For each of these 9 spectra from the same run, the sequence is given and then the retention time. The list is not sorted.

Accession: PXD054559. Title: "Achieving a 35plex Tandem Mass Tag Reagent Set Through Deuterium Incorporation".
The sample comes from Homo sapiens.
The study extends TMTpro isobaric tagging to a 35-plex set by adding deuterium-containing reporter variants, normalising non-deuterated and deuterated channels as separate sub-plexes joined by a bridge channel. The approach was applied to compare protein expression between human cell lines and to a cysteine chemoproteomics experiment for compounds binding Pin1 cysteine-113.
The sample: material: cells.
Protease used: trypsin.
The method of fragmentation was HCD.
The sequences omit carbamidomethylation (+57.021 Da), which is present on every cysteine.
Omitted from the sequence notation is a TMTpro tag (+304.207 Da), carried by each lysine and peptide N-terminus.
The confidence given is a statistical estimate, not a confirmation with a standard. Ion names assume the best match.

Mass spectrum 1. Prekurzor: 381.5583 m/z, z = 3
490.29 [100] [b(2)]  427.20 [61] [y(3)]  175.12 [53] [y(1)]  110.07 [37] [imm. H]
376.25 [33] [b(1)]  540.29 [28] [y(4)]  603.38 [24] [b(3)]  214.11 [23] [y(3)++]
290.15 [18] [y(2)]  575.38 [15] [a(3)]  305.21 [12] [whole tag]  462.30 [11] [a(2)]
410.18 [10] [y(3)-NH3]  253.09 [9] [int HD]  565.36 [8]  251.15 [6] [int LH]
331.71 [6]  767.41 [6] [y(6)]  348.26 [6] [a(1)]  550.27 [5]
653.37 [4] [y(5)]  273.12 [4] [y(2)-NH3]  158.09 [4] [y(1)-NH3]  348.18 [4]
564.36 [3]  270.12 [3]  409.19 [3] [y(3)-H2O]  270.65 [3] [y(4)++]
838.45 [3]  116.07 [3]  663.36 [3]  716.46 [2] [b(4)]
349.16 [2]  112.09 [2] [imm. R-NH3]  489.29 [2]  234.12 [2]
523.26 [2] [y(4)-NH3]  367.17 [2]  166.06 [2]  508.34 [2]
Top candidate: ANLLHDR - 0.99
Retention time: 18.2 min

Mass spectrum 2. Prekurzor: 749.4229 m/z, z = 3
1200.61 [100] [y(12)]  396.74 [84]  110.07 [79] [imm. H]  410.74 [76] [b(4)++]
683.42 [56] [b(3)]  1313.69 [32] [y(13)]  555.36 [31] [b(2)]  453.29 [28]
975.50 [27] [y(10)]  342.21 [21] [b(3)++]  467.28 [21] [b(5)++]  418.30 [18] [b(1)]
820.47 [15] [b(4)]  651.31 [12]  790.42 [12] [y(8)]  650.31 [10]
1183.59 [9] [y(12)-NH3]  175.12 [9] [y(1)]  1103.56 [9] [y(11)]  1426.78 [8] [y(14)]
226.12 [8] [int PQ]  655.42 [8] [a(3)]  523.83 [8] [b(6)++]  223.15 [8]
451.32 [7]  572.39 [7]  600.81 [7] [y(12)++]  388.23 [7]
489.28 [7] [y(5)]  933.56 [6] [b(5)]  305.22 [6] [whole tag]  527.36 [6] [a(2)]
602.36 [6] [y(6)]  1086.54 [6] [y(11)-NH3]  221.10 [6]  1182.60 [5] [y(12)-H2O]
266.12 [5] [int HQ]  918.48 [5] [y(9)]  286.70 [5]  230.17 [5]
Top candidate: IHQHILPQGQGMLSGIGR - 0.99
Retention time: 50.7 min

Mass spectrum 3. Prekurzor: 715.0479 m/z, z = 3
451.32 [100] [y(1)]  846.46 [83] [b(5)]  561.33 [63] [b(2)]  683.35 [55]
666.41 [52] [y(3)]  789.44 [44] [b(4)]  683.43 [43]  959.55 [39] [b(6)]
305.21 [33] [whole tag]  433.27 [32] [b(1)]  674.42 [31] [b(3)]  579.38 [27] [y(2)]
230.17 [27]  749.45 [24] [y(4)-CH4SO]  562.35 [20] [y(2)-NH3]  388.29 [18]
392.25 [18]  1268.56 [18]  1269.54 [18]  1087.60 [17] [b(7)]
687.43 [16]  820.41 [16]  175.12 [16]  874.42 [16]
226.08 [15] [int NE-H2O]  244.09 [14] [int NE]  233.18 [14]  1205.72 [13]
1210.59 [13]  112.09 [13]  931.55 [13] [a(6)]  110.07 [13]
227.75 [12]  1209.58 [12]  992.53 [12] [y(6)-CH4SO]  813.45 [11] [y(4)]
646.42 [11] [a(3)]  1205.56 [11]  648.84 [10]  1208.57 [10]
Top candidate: QQIDGLQNEM(ox)SQK - 0.99
Retention time: 28.8 min

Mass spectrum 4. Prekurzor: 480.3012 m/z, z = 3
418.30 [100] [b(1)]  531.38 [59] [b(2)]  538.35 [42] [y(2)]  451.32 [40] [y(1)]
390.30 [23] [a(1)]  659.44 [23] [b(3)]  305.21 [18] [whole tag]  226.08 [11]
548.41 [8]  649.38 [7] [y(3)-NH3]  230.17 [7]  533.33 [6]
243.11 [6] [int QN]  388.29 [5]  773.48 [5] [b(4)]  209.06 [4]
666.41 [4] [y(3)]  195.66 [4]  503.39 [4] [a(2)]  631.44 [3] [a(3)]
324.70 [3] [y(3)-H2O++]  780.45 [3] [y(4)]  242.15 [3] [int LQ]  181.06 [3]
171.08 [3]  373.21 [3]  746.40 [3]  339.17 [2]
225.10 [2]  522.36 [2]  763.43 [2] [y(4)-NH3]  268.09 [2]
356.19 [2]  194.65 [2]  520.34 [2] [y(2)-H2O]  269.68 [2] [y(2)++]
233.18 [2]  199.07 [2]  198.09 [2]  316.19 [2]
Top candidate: ILQNQSK - 0.99
Retention time: 29.5 min

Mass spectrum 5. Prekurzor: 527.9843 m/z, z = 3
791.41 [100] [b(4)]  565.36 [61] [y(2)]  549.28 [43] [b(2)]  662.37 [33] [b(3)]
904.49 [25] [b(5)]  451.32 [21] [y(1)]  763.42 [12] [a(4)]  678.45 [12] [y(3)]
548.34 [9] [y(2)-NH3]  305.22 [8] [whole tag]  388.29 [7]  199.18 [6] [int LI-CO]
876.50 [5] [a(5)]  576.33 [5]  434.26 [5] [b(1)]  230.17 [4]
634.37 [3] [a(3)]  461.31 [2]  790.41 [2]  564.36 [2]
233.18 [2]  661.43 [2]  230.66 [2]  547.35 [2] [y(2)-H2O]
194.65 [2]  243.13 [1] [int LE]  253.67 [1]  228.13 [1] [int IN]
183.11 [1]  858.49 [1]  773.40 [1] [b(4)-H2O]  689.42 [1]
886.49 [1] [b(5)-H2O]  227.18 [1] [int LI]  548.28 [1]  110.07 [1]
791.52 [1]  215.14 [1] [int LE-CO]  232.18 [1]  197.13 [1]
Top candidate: EDLELINK - 0.99
Retention time: 55.7 min

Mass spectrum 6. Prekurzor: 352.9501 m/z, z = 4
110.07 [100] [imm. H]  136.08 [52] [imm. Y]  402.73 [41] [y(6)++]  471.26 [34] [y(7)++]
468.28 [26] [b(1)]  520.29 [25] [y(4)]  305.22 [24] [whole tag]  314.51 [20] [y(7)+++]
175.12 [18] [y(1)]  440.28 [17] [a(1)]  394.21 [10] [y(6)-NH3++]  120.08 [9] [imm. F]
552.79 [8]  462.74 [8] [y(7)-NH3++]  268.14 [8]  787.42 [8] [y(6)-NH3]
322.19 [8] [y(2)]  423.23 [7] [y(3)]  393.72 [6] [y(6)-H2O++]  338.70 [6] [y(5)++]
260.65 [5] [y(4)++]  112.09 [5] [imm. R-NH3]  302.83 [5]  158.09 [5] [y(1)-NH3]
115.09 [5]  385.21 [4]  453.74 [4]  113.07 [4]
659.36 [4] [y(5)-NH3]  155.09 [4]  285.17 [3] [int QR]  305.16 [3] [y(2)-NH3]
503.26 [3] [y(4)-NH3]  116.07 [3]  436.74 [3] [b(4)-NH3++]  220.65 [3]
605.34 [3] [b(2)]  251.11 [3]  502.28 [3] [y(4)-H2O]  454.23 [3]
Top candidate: YHQRPTFR - 0.99
Retention time: 11.2 min

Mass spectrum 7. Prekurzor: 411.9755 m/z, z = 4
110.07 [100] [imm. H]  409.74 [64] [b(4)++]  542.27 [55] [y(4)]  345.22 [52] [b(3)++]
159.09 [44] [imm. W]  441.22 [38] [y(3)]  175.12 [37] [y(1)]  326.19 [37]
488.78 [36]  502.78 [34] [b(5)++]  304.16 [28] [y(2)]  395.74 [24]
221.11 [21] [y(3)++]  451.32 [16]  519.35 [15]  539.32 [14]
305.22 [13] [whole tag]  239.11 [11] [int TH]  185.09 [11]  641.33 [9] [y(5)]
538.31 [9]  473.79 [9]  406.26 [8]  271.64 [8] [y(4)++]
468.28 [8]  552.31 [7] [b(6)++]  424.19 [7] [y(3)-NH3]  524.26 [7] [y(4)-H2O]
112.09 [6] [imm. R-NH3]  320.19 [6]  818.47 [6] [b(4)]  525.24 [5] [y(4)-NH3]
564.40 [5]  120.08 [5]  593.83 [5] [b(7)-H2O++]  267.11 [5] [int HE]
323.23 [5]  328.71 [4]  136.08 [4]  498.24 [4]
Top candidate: RLDEWVTHER - 0.99
Retention time: 29.1 min

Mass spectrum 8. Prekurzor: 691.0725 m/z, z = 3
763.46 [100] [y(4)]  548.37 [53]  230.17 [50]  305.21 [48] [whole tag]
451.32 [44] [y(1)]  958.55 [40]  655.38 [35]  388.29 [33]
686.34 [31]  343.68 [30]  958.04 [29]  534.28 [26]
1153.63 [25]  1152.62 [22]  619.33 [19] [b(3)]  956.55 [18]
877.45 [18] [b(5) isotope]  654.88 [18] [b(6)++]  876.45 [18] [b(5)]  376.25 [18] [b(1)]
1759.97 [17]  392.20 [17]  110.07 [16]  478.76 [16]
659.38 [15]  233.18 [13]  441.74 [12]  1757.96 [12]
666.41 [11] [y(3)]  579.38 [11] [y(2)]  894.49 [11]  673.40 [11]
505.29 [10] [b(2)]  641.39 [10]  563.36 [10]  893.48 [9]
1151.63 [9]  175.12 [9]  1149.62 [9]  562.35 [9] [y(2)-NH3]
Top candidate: AENAWKPSQK - 0.99
Retention time: 31.4 min

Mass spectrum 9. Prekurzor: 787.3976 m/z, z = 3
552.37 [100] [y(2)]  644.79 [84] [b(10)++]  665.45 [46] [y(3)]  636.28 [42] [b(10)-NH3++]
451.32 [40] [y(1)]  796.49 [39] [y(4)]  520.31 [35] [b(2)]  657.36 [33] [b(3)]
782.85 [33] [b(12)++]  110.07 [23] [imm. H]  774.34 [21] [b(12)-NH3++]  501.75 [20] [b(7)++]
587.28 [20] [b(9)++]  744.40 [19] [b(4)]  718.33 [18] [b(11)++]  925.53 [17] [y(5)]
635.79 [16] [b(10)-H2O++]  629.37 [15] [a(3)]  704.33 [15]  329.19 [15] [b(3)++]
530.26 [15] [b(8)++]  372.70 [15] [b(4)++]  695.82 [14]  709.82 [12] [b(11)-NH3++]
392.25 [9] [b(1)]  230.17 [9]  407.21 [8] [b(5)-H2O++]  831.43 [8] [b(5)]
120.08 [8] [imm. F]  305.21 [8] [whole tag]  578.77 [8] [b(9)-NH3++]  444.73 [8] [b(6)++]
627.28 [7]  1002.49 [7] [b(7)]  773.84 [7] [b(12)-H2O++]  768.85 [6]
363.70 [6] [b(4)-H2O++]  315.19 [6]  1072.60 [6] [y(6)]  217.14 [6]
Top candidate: SQHSSGNGNDFEMITK - 0.99
Retention time: 38.6 min